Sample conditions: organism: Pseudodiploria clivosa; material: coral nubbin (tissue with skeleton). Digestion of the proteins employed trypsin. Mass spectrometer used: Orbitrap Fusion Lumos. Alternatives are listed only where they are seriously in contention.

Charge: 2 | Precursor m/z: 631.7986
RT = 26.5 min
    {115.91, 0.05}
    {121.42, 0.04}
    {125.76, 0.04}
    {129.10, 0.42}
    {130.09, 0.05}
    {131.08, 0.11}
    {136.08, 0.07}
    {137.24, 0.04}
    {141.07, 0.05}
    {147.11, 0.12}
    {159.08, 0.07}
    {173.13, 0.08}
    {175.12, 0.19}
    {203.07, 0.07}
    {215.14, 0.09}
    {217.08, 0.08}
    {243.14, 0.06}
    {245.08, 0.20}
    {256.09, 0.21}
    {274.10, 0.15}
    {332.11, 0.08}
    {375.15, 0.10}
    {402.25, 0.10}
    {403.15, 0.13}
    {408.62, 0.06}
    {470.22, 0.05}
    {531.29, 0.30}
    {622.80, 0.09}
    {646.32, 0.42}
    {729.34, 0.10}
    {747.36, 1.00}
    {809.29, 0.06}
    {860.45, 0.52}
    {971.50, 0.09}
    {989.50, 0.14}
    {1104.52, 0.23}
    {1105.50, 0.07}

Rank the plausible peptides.
ASDELTDEQVR [99%]

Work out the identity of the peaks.
131.08 a2, 141.07 b2-H2O, 159.08 b2, 175.12 y1, 203.07 internal SD, 215.14 internal LT, 217.08 internal TD, 243.14 internal EL, 245.08 internal DE, 256.09 b3-H2O, 274.10 b3, 332.11 internal SDE, 375.15 a4, 402.25 y3, 403.15 b4, 531.29 y4, 646.32 y5, 747.36 y6, 860.45 y7, 989.50 y8, 1104.52 y9

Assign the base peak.
That's y6 at m/z 747.36, in other words the last 6 residues (TDEQVR), charge 1+.

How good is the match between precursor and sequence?
The error is +3.2 ppm, given a calculated m/z of 631.7966.

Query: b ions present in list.
b2, b3 and b4.